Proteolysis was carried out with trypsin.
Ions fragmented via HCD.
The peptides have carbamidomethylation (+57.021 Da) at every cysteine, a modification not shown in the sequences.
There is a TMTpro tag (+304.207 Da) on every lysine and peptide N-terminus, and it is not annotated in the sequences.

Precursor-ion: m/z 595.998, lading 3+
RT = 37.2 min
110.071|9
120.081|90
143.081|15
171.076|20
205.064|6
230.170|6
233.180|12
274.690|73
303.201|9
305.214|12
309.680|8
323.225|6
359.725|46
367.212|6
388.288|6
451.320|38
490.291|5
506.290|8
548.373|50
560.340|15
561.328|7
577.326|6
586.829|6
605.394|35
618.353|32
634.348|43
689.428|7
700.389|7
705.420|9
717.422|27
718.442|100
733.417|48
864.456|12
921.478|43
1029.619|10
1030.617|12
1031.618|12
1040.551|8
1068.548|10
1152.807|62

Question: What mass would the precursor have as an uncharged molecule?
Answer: With 1.00728 as the proton mass, (m/z − 1.00728) × 3 = 1784.972 Da.

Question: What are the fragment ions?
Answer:
451.320	y1+ +K
548.373	y2+ +P
274.690	y2++
605.394	y3+ +G
303.201	y3++
718.442	y4+ +P[Oxidation]
359.725	y4++
490.291	b2+ +GQ
561.328	b3+ +A
618.353	b4+ +G
717.422	b5+ +V
864.456	b6+ +M[Oxidation]
921.478	b7+ +G
1068.548	b8+ +F
700.389	b5-NH3+
689.428	a5+
1040.551	a8+
143.081	internal P[Oxidation]G-CO
171.076	internal P[Oxidation]G
205.064	internal M[Oxidation]G
120.081	imm F
305.214	intact tag

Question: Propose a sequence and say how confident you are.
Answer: GQAGVM[Oxidation]GFP[Oxidation]GPK
Confidence in the match: fairly high, 90%
Not ruled out: n/a

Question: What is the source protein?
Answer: Collagen alpha-1(I) chain (Col1a1, P11087), residues 564 to 575.

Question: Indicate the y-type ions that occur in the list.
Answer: y1, y2, y3 and y4.